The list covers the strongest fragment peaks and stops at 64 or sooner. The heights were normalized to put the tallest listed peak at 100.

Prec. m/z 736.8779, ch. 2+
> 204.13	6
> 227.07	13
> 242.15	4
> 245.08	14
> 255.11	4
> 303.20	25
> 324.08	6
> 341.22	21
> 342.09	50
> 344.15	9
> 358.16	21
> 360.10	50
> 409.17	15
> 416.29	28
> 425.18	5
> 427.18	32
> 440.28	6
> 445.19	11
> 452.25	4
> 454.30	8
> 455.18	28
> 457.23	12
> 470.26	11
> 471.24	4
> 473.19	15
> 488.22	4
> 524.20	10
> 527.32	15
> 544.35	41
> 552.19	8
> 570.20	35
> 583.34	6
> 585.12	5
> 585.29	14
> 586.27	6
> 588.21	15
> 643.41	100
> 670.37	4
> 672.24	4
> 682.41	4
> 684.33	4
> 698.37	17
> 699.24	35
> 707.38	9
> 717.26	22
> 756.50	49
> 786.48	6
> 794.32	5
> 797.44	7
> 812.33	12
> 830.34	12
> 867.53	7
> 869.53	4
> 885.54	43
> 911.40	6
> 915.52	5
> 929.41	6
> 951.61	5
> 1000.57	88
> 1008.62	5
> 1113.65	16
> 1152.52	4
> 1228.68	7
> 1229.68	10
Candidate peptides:
  EDDLN[Deamidated]EIVQLVGK, probability 99%
Calculated mass: 1471.7406 Da
Error: +0.4 ppm
Residues whose order the peaks leave open: E1-D2, G12-K13
Labelled peaks:
> 204.13	6 "y2"
> 227.07	13 "b2-H2O"
> 242.15	4 "internal QL"
> 245.08	14 "b2"
> 255.11	4 "none"
> 303.20	25 "y3"
> 324.08	6 "none"
> 341.22	21 "internal IVQ"
> 342.09	50 "b3-H2O"
> 344.15	9 "internal DDL"
> 358.16	21 "internal LN[Deamidated]E"
> 360.10	50 "b3"
> 409.17	15 "none"
> 416.29	28 "y4"
> 425.18	5 "none"
> 427.18	32 "none"
> 440.28	6 "none"
> 445.19	11 "a4"
> 452.25	4 "none"
> 454.30	8 "internal IVQL"
> 455.18	28 "b4-H2O"
> 457.23	12 "internal N[Deamidated]EIV"
> 470.26	11 "internal EIVQ"
> 471.24	4 "internal LN[Deamidated]EI"
> 473.19	15 "b4"
> 488.22	4 "none"
> 524.20	10 "none"
> 527.32	15 "y5-NH3"
> 544.35	41 "y5"
> 552.19	8 "none"
> 570.20	35 "b5-H2O"
> 583.34	6 "none"
> 585.12	5 "none"
> 585.29	14 "none"
> 586.27	6 "none"
> 588.21	15 "b5"
> 643.41	100 "y6"
> 670.37	4 "none"
> 672.24	4 "none"
> 682.41	4 "none"
> 684.33	4 "none"
> 698.37	17 "none"
> 699.24	35 "b6-H2O"
> 707.38	9 "none"
> 717.26	22 "b6"
> 756.50	49 "y7"
> 786.48	6 "none"
> 794.32	5 "none"
> 797.44	7 "none"
> 812.33	12 "b7-H2O"
> 830.34	12 "b7"
> 867.53	7 "y8-H2O"
> 869.53	4 "none"
> 885.54	43 "y8"
> 911.40	6 "b8-H2O"
> 915.52	5 "none"
> 929.41	6 "b8"
> 951.61	5 "none"
> 1000.57	88 "y9"
> 1008.62	5 "none"
> 1113.65	16 "y10"
> 1152.52	4 "none"
> 1228.68	7 "y11"
> 1229.68	10 "y11 13C"

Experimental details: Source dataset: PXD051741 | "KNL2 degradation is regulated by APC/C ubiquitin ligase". The sample was prepared from Arabidopsis thaliana. Sample conditions: extract: IgG bead affinity purification, in-gel tryptic digest. Proteins were cut into peptides with trypsin. Mass spectrometer used: maXis.